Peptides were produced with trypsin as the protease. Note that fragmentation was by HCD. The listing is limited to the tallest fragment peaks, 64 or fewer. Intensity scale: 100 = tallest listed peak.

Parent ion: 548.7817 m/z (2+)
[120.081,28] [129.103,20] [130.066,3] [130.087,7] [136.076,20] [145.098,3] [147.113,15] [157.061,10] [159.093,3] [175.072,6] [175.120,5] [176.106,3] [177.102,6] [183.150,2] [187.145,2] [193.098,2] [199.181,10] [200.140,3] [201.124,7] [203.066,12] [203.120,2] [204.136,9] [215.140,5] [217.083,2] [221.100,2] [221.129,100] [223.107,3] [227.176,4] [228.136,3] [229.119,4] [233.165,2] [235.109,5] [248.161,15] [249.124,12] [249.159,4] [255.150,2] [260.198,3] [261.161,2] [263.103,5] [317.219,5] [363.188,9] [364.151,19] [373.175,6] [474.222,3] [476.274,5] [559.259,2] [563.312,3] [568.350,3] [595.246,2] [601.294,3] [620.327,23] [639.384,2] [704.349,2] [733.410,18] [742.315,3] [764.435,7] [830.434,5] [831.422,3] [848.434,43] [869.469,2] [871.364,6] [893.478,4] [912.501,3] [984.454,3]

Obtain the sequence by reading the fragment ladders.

Neutral mass 1095.549 Da (precursor m/z 548.7817, 2+).

The y series is read from the C-terminus and starts from water plus a proton (19.018):
y1 147.113: +128.095 = K
y2 248.161: +101.048 = T
y3 363.188: +115.027 = D
y4 476.274: +113.086 = L/I
y6 620.327: +144.053 = perhaps G + S (order unknown)
y7 733.410: +113.083 = L/I
y8 848.434: +115.024 = D
Last y ion to MH+: 248.12 = perhaps F + T (order unknown)

Starting from a proton (1.007), the b series reads from the N-terminus:
b2 249.124: +248.117 = perhaps F + T (order unknown)
b3 364.151: +115.027 = D

Reading, N- to C-terminus: {248.117}DL{144.053}LDTK (unresolved stretches are given as masses). Mass does not tell L from I, so L stands for either.

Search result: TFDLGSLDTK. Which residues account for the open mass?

The gap of 248.117 is TF, calculated 248.116.
The gap of 144.053 is GS, calculated 144.053.
Its calculated mass is 1095.545 Da, and the precursor gives 1095.549.

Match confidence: near certain, 99%
Explained peaks: 120.081 immonium F, 129.103 y1-H2O, 130.087 y1-NH3, 147.113 y1, 201.124 int. SL, 217.083 int. DT, 221.129 a2, 229.119 int. DL, 235.109 int. FD-CO, 248.161 y2, 249.124 b2, 263.103 int. FD, 363.188 y3, 364.151 b3, 373.175 int. DLGS, 476.274 y4, 620.327 y6, 733.410 y7, 830.434 y8-H2O, 848.434 y8